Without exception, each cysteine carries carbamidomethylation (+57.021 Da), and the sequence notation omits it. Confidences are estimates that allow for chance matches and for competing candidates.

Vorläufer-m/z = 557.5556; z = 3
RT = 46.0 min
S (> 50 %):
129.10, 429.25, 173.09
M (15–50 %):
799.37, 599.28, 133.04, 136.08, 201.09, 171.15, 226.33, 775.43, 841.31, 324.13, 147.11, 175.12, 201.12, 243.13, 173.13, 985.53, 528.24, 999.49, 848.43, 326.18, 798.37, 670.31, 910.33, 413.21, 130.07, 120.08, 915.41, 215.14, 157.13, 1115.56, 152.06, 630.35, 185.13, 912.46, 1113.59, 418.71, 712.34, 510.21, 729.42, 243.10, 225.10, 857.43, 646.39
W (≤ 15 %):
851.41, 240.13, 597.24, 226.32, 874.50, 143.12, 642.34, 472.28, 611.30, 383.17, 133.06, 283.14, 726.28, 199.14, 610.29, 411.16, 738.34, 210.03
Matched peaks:
| m/z | ion |
|---|---|
| 326.18 | y3 |
| 413.21 | y4 |
| 528.24 | y5 |
| 599.28 | y6 |
| 670.31 | y7 |
| 324.13 | b3 |
| 510.21 | b4 |
| 597.24 | b5 |
| 726.28 | b6 |
| 841.31 | b7 |
| 133.04 | imm(C(cam)) |
Sequence: DAHWSEDCAADSHGL
Conf.: 0.99
Competing matches: none in contention
Modifications: only the fixed ones; Calculated monoisotopic mass: 1669.6427 Da; Mass error: +1.4 ppm; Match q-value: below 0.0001; Source protein: ADP-ribose pyrophosphatase, mitochondrial (Nudt9, Q5XIG0); Protein positions: 336-350; Species: Rattus norvegicus; Order taken from the database: D1-H3, H13-L15

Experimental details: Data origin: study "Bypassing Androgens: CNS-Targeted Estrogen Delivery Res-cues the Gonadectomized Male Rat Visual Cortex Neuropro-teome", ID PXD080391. The sample material stems from Rattus norvegicus. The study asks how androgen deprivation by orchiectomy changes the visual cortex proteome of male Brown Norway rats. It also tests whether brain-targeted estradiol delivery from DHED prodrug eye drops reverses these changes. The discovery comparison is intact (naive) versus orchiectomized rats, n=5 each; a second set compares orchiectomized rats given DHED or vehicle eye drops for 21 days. Conditions of this sample: strain: Brown Norway; material: visual cortex. Protease used: trypsin. Instrument used: Orbitrap Exploris 480.